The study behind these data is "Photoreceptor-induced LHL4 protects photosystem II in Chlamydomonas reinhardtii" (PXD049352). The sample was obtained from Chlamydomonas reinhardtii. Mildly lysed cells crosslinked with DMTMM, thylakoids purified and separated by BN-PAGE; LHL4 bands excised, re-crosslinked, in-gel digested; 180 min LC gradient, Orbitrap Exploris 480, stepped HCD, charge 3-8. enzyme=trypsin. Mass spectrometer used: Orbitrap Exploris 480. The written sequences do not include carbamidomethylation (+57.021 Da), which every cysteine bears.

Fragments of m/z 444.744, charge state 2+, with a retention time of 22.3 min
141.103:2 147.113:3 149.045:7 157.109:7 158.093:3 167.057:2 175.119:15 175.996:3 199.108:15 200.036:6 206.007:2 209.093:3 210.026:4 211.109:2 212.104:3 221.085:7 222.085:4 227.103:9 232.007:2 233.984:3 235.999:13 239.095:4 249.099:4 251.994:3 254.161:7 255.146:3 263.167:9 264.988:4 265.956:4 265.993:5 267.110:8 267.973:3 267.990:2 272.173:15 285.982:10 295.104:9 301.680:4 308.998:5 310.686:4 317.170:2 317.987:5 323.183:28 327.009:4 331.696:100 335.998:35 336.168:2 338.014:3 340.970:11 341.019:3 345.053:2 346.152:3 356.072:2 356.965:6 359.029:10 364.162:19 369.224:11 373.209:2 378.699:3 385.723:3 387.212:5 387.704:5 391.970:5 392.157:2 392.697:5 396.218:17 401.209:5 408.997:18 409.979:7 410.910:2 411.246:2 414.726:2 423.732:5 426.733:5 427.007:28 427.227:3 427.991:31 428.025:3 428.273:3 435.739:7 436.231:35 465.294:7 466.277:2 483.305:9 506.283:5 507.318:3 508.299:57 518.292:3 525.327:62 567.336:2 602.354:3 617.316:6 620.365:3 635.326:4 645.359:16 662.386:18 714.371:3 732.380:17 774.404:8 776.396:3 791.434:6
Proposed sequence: PEHPRPR
Match probability: 99%
Alternative assignments: none
PTMs: none; Elemental formula: C38H61N15O10; Theoretical neutral mass: 887.4726 Da; Bond coverage: 6 of 6; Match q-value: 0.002; Species: Chlamydomonas reinhardtii; Measured neutral mass: 887.473 Da; Order not shown by the fragments: none
Peak labels: 331.696 y5²⁺ | 525.327 y4 | 508.299 y4-NH3 | 436.231 prec-NH3²⁺ | 323.183 y5-NH3²⁺ | 364.162 b3 | 662.386 y5 | 396.218 y6²⁺ | 645.359 y5-NH3 | 199.108 a2 | 175.119 y1 | 272.173 y2 | 263.167 y4²⁺ | 227.103 b2 | 267.110 int(EH) | 774.404 y6-NH3 | 157.109 y1-H2O | 435.739 prec-H2O²⁺ | 254.161 y2-H2O | 791.434 y6 | 617.316 b5 | 387.704 y6-NH3²⁺ | 387.212 y6-H2O²⁺ | 249.099 int(EH-H2O) | 714.371 b6 | 255.146 y2-NH3 | 428.273 y3 | 346.152 b3-H2O | 507.318 y4-H2O | 158.093 y1-NH3 | 209.093 b2-H2O | 336.168 a3 | 411.246 y3-NH3